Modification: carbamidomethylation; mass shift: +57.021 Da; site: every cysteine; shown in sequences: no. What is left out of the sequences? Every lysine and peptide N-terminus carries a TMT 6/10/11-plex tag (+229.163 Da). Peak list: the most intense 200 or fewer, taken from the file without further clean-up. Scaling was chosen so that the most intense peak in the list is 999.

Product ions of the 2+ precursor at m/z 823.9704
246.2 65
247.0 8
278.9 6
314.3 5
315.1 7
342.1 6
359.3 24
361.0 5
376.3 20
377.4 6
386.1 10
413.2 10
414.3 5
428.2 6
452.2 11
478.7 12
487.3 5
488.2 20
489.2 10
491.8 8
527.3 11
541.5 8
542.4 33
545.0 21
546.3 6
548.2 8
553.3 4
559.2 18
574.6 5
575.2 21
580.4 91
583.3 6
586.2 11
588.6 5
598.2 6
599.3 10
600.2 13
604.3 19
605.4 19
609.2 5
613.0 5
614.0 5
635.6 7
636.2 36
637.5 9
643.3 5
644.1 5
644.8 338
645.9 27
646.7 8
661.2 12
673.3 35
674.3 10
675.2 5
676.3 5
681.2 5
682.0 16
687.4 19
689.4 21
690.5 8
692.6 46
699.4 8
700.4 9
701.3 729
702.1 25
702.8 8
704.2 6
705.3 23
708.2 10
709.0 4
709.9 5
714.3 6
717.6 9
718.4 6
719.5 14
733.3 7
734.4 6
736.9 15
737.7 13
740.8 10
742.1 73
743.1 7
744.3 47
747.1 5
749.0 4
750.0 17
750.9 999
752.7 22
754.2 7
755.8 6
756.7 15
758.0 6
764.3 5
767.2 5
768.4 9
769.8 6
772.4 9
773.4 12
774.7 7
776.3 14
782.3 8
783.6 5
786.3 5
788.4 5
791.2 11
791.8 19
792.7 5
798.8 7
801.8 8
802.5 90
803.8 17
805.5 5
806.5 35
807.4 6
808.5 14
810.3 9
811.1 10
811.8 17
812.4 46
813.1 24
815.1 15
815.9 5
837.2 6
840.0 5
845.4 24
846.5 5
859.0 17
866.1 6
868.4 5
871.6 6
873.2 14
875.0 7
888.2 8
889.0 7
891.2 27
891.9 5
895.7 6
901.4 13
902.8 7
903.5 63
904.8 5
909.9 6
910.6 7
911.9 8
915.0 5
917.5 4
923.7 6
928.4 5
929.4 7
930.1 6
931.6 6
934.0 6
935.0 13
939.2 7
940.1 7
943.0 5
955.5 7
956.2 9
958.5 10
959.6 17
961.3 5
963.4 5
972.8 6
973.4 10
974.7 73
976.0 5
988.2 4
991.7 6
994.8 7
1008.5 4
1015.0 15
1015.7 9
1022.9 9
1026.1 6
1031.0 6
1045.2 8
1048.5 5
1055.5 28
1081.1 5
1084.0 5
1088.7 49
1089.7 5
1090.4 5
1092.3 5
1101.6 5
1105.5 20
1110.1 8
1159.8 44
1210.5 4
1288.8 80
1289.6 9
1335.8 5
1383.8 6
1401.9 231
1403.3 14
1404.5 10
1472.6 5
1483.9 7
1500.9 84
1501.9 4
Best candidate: ALQFLTANAEIVQ
Reliability: near certain
Chemical formula: C72[13C]4H124N17[15N]O22 | Precursor mass error: +1.2 ppm | Explained intensity: 20% | Cleavages seen: 9 of 12 | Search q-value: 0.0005 | Precursor neutral mass: 1645.926 Da
Fragment assignments: y2 (246.2); y3 (359.3); y4 (488.2); y6 (673.3); y6 iso1 (674.3); b4 (689.4); b4 iso1 (690.5); y7 (744.3); b5 (802.5); y8 (845.4); y8 iso1 (846.5); b6 (903.5); b7 (974.7); b8 (1088.7); b8 iso1 (1089.7); b9 (1159.8); b10 (1288.8); b10 iso1 (1289.6); b11 (1401.9); b12 (1500.9); b12 iso1 (1501.9)

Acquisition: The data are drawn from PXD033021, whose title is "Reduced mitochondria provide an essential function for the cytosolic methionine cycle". The sample analysed here came from Paratrimastix pyriformis. Cleavage enzyme: trypsin. Fragment spectra were generated by CID and measured on Orbitrap Fusion. Fragment tolerance: 0.5 m/z.